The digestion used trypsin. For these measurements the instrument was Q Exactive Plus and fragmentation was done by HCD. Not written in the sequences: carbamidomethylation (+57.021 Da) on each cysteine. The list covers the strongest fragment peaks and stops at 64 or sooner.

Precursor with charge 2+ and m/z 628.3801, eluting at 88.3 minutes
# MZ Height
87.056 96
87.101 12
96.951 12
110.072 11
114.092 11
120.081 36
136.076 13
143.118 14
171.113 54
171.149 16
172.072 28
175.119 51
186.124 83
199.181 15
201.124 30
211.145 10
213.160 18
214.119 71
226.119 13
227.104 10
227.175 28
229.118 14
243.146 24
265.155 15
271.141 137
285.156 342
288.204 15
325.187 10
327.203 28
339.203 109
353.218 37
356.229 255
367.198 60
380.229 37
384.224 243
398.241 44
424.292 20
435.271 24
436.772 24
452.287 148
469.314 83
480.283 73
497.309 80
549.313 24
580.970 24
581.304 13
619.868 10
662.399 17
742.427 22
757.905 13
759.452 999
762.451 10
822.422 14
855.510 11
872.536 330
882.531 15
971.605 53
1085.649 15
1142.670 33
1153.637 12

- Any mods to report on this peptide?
  No, none to report.

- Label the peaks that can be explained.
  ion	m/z
y1 +R	175.119
y2 +L	288.204
y3 +F	435.271
y4 +N	549.313
y5 +I	662.399
y6 +P	759.452
y6^2	380.229
y7 +L	872.536
y7^2	436.772
y8 +V	971.605
y9 +N	1085.649
y10 +G	1142.670
b2 +LG	171.113
b3 +N	285.156
b4 +V	384.224
b5 +L	497.309
y6-NH3	742.427
y7-NH3	855.510
b4-NH3	367.198
b5-NH3	480.283
a2	143.118
a4	356.229
a5	469.314
parent-NH3^2	619.868
internal-GN	172.072
internal-NV-CO	186.124
internal-LP	211.145
internal-VL	213.160
internal-NV	214.119
internal-GNV	271.141
internal-PIN	325.187
internal-NVL	327.203
immonium N	87.056
immonium F	120.081

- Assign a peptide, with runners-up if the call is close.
    LGNVLPINFLR (prob. 99%)

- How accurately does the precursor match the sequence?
  The error is +0.6 ppm relative to the theoretical m/z of 628.3797.